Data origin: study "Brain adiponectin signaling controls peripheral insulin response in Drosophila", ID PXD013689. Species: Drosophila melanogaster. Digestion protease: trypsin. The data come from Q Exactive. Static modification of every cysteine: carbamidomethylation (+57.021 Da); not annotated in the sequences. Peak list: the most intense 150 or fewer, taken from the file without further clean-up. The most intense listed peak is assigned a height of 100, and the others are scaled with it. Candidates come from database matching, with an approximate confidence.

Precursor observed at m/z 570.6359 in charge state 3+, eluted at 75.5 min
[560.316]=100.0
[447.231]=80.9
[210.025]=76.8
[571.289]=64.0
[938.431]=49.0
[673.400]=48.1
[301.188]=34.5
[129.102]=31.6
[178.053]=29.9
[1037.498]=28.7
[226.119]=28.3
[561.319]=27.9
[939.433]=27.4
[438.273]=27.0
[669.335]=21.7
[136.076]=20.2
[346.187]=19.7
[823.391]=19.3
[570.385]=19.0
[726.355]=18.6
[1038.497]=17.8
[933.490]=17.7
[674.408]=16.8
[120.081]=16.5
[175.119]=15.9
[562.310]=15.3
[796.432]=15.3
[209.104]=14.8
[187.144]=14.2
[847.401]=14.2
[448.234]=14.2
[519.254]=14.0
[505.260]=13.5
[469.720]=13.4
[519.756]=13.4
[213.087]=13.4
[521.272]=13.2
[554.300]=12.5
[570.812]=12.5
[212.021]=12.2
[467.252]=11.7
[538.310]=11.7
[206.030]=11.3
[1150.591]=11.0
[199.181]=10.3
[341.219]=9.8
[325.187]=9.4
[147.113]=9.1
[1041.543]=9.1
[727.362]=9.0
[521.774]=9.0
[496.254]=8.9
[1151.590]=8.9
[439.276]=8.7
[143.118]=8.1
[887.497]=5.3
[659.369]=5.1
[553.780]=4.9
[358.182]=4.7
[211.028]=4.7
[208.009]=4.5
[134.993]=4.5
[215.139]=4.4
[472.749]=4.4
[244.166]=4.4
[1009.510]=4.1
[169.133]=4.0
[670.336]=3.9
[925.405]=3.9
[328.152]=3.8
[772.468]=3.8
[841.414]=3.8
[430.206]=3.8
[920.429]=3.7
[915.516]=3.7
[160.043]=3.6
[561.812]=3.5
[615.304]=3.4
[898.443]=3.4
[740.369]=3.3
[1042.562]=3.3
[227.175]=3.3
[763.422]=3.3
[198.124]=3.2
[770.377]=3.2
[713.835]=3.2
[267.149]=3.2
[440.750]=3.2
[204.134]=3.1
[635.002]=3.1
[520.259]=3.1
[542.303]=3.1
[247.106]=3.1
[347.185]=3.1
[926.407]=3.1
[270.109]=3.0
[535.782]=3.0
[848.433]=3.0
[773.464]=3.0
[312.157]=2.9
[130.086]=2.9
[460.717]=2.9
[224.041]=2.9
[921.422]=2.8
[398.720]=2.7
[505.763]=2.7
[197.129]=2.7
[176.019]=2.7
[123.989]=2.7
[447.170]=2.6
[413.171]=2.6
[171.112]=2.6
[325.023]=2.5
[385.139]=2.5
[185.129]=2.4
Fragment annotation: 560.32: y5+; 447.23: y4+; 938.43: b10+; 673.40: y6+; 1037.50: b11+; 561.32: y5+ M+1; 939.43: b10+ M+1; 669.34: b7+; 346.19: y3+; 726.36: b8+; 1038.50: b11+ M+1; 674.41: y6+ M+1; 175.12: y1+; 187.14: int IT-CO; 448.23: y4+ M+1; 519.25: b11++; 469.72: b10++; 519.76: b11++ M+1; 213.09: int PD; 554.30: b6+; 1150.59: b12+; 199.18: int II-CO; 727.36: b8+ M+1; 1151.59: b12+ M+1; 887.50: y8+; 358.18: b4+; 215.14: int IT; 1009.51: a11+; 169.13: int PV-CO; 670.34: b7+ M+1; 772.47: y7+; 430.21: y4-NH3+; 920.43: b10-H2O+; 227.18: int II; 520.26: b11++ M+2; 542.30: y5-H2O+; 270.11: int N(+0.98)GP; 312.16: int PVN(+0.98); 460.72: b10-H2O++; 197.13: int PV
Interpretation: GSGRPVN(+0.98)GPDVIITGNR, 99%
Mods: deamidation on N7
Molecular formula: C71H120N24O25
Bond coverage: 11 of 16
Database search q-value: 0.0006
Taxon: Drosophila melanogaster
Neutral mass: 1708.886 Da